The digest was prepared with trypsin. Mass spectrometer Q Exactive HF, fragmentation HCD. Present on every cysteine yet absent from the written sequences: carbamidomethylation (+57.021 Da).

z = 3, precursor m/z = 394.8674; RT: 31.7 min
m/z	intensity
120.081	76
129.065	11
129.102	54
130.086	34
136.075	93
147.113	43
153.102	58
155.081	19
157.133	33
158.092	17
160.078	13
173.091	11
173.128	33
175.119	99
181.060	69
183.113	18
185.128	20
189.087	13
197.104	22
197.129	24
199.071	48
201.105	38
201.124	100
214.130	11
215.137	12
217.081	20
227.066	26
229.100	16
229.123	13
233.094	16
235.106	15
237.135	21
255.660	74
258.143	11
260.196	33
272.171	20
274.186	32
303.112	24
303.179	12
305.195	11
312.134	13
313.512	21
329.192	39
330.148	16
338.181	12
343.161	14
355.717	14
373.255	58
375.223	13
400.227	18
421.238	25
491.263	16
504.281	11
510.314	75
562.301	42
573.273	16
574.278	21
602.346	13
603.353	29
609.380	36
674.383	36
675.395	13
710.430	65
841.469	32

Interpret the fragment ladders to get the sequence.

Given a precursor m/z of 394.8674 and a charge of 3+, the neutral mass equals 1181.580 Da.

y series, read from the C-terminus, starting from water plus a proton (19.018):
y1 175.119: +156.101 = R
y2 274.186: +99.067 = V
y3 373.255: +99.069 = V
y4 510.314: +137.059 = H
y5 609.380: +99.066 = V
y6 710.430: +101.050 = T
y7 841.469: +131.039 = M
Beyond the last y ion, up to the whole peptide (MH+): 341.12 = a gap that this step does not resolve

What the steps support is [341.12]MTVHVVR; they leave the rest open.

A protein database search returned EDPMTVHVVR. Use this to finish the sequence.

341.12 = EDP (calculated 341.122)
Whole peptide: calculated 1181.586 Da, measured 1181.580.

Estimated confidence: 0.99
Assignments: 158.09 y1-NH3+, 175.12 y1+, 217.08 a2+, 227.07 b2-H2O+, 255.66 y4++, 274.19 y2+, 305.20 y5++, 313.51 y8+++, 330.15 internal PMT, 338.18 internal TVH, 355.72 y6++, 373.26 y3+, 421.24 y7++, 510.31 y4+, 609.38 y5+, 710.43 y6+, 841.47 y7+